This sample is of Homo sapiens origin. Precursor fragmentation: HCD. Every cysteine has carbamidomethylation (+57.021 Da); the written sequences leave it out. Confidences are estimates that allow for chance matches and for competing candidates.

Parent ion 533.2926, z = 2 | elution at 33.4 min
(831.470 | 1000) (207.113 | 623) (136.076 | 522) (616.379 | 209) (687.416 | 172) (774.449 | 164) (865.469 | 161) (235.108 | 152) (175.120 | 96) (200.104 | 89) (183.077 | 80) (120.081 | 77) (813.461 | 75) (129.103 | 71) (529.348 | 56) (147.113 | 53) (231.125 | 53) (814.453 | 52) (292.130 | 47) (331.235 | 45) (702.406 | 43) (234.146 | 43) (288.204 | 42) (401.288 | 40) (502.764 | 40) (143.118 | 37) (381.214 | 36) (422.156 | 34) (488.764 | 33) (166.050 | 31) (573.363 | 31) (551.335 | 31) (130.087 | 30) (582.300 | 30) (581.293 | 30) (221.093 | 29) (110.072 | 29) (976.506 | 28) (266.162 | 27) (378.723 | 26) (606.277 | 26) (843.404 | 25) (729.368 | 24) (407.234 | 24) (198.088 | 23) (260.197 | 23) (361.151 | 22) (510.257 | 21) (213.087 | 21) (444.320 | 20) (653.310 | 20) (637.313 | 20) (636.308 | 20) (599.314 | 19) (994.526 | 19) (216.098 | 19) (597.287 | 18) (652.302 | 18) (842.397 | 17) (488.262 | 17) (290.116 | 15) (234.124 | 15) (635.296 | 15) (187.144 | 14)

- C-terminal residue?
  R = arginine.

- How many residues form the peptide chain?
  10 amino acid residues.

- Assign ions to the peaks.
  175.120 -> y1, 288.204 -> y2, 401.288 -> y3, 529.348 -> y4, 616.379 -> y5, 687.416 -> y6, 774.449 -> y7, 831.470 -> y8, 994.526 -> y9, 235.108 -> b2, 292.130 -> b3, 378.723 -> y7-H2O 2+, 813.461 -> y8-H2O, 407.234 -> y8-H2O 2+, 488.764 -> y9-H2O 2+, 361.151 -> b4-H2O, 207.113 -> a2, 198.088 -> int(SQ-H2O), 216.098 -> int(SQ), 221.093 -> int(YG), 136.076 -> Y immonium

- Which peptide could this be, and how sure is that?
  AYGSASQLLR
Match probability: 99%

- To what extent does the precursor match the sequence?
  Using the theoretical m/z of 533.2880, one obtains an error of +8.6 ppm.